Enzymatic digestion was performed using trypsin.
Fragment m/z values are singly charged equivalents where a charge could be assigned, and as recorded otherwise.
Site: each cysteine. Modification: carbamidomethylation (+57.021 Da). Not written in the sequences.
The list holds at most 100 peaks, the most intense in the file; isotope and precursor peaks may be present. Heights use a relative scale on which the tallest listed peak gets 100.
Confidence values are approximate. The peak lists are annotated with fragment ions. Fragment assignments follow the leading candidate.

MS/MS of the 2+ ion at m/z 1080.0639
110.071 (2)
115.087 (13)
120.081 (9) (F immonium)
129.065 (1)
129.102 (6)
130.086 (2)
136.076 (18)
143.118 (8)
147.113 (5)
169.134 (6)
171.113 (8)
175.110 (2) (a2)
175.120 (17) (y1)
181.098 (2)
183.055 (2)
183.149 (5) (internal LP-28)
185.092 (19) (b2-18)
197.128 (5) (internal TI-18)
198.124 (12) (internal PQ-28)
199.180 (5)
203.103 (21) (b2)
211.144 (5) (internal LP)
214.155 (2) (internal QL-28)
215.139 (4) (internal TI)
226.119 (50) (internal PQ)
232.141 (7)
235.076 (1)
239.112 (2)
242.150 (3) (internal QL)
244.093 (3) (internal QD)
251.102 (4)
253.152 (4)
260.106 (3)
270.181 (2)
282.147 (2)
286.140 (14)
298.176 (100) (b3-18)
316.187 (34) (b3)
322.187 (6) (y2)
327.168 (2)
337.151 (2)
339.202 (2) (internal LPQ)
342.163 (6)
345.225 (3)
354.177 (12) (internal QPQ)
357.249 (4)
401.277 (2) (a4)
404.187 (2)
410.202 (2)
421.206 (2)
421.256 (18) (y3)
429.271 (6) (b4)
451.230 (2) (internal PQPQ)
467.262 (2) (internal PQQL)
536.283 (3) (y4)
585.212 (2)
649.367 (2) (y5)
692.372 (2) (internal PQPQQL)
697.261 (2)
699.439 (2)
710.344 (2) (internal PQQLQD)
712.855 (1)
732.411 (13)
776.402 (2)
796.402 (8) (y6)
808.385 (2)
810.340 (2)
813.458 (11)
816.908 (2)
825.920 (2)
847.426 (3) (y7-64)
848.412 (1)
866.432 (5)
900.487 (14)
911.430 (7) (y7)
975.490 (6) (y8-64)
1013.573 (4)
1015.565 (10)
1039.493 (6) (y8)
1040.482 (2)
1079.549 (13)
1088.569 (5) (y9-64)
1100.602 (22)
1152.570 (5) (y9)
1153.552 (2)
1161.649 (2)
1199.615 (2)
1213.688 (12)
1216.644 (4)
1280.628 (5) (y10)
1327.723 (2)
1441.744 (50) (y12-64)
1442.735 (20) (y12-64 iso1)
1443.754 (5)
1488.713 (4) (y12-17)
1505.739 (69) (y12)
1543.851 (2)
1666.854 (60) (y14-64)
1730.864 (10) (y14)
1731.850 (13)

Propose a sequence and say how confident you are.
TTILPQPQQLQDM(ox)LDVFR, probability 99%

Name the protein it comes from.
alanine transaminase (LOC118272351, A0A9R0D8L3, Spodoptera frugiperda), residues 495 to 512; the same sequence is also encoded elsewhere (other genes: 1).

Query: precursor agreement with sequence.
Theoretical m/z 1080.0619; mass error +1.9 ppm.

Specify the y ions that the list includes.
y1, y2, y3, y4, y5, y6, y7, y8, y9, y10, y12 and y14.